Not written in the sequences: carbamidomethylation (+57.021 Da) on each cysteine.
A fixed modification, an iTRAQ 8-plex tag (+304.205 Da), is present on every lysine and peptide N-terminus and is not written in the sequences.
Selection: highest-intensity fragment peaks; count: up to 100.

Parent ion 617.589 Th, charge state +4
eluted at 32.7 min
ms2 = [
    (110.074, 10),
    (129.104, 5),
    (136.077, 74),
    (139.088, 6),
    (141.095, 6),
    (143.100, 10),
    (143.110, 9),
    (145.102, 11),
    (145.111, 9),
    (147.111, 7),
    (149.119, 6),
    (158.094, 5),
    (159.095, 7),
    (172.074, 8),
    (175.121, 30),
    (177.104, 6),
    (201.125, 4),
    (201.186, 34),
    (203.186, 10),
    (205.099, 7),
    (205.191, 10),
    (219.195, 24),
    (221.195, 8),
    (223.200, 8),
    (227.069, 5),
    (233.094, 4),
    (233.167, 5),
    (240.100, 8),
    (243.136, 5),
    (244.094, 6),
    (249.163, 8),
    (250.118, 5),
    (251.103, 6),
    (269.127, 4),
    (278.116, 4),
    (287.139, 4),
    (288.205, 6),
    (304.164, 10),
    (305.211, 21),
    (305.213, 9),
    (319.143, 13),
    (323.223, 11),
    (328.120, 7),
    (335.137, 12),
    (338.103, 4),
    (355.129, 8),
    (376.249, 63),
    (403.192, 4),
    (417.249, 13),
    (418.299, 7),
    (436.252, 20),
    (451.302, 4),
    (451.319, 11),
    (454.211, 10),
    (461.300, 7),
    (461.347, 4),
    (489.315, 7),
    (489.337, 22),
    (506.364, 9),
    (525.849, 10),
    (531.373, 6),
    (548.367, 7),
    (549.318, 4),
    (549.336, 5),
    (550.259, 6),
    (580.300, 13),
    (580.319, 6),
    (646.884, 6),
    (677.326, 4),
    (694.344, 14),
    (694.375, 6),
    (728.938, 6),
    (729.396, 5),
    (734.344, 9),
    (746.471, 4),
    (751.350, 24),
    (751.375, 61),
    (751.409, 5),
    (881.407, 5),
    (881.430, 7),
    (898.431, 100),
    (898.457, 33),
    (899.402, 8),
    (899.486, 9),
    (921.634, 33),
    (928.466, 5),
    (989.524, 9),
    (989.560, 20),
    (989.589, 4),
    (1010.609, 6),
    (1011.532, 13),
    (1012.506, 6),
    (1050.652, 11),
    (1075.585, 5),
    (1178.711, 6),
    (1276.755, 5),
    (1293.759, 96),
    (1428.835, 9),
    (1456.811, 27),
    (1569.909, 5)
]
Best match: ALKEQDYIFGNYIER
Assignment confidence: 99%
Modifications: only the fixed ones; Explained intensity: 54%; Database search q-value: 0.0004; Taxon: Felis catus; Measured neutral mass: 2466.327 Da
Assignments: {"175.121": "y1", "304.164": "y2", "417.249": "y3", "580.300": "y4", "694.344": "y5", "751.375": "y6", "898.431": "y7", "1011.532": "y8", "376.249": "b1", "489.337": "b2", "921.634": "b3", "525.849": "b4++", "1293.759": "b6", "1456.811": "b7", "1569.909": "b8", "158.094": "y1-NH3", "287.139": "y2-NH3", "677.326": "y5-NH3", "734.344": "y6-NH3", "881.407": "y7-NH3", "1276.755": "b6-NH3", "461.347": "a2", "1428.835": "a7", "172.074": "int(GN)", "177.104": "int(FG-CO)", "205.099": "int(FG)", "243.136": "int(IE)", "244.094": "int(QD)", "319.143": "int(FGN)", "335.137": "int(GNY)", "136.077": "Y immonium", "305.213": "intact tag"}

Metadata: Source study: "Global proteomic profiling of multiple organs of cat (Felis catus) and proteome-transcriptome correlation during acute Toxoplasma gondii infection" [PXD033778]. Sample source (organism): Felis catus. Recorded for this sample: time: 7 days post-infection. For digestion, trypsin was used. The mass spectrometer used for acquisition was TripleTOF 5600.